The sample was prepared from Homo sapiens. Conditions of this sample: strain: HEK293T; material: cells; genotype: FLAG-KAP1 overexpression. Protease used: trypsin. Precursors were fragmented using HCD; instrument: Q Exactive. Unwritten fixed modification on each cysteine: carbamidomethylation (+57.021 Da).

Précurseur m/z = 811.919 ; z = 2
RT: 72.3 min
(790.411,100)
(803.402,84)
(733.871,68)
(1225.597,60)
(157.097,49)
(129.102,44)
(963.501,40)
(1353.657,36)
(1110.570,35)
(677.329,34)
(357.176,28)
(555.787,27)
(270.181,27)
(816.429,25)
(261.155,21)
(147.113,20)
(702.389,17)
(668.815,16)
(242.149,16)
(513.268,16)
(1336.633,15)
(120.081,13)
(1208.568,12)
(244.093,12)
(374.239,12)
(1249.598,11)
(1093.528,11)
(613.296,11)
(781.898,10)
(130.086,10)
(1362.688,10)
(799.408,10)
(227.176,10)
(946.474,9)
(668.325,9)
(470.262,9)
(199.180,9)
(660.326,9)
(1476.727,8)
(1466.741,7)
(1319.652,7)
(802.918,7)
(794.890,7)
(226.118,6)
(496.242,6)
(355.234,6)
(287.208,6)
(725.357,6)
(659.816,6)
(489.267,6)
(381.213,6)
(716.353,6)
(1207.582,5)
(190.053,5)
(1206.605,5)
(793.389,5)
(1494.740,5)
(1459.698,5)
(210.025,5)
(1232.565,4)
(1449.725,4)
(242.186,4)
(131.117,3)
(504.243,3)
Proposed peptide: (+43.01)-LLQDFFNGRDLNK (80%); none of these (20%)
Measured neutral mass: 1621.823 Da
Peaks accounted for: 147.113 (y1); 261.155 (y2); 374.239 (y3); 489.267 (y4); 702.389 (y6); 816.429 (y7); 963.501 (y8); 1110.570 (y9); 555.787 (y9^2); 1225.597 (y10); 613.296 (y10^2); 1353.657 (y11); 677.329 (y11^2); 1466.741 (y12); 733.871 (y12^2); 157.097 (b1); 270.181 (b2); 513.268 (b4); 660.326 (b5); 1249.598 (b10); 1362.688 (b11); 1476.727 (b12); 130.086 (y1-NH3); 799.408 (y7-NH3); 946.474 (y8-NH3); 1093.528 (y9-NH3); 1207.582 (y10-H2O); 1208.568 (y10-NH3); 1336.633 (y11-NH3); 668.325 (y11-H2O^2); 668.815 (y11-NH3^2); 1449.725 (y12-NH3); 725.357 (y12-NH3^2); 381.213 (b3-NH3); 496.242 (b4-NH3); 1232.565 (b10-NH3); 1459.698 (b12-NH3); 129.102 (a1); 242.186 (a2); 802.918 (p-H2O^2); 803.402 (p-NH3^2); 242.149 (internal LQ); 244.093 (internal QD); 357.176 (internal LQD); 504.243 (internal LQDF); 120.081 (F immonium)